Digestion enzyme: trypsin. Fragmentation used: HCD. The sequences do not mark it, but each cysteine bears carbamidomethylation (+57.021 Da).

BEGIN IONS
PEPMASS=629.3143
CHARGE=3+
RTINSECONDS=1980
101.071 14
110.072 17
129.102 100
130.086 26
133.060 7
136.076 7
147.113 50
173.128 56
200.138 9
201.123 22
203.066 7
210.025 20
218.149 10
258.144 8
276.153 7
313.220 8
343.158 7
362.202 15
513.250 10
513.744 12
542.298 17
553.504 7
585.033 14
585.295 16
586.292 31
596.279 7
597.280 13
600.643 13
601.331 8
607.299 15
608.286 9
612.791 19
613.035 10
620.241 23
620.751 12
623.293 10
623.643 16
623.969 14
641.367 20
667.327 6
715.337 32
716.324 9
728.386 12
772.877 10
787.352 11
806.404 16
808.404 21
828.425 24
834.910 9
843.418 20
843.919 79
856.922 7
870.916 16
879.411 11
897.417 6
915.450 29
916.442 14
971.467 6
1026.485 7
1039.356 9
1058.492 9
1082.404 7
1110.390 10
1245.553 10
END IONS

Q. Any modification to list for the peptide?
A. No.

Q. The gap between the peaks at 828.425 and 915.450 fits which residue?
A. Gap: 87.025 | Match: serine (S) | Residue mass: 87.032

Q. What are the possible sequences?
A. KALGGDVSDQSLESHSQK
Estimated probability: 99%

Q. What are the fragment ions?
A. imm. Q (101.071); imm. H (110.072); y1-H2O (129.102); y1-NH3 (130.086); y1 (147.113); SL-CO internal (173.128); b2 (200.138); SL internal (201.123); SD internal (203.066); y2-NH3 (258.144); b3 (313.220); LGGD internal (343.158); y3 (362.202); y9-H2O(2+) (513.250); y9-NH3(2+) (513.744); b6 (542.298); y5 (586.292); y11(2+) (623.293); parent-NH3(3+) (623.643); b7 (641.367); y6 (715.337); b8 (728.386); y15(2+) (787.352); y7 (828.425); y16-H2O(2+) (834.910); b9 (843.418); y17-NH3(2+) (870.916); y17(2+) (879.411); y8 (915.450); b10 (971.467); y9-NH3 (1026.485); b11 (1058.492); y11 (1245.553)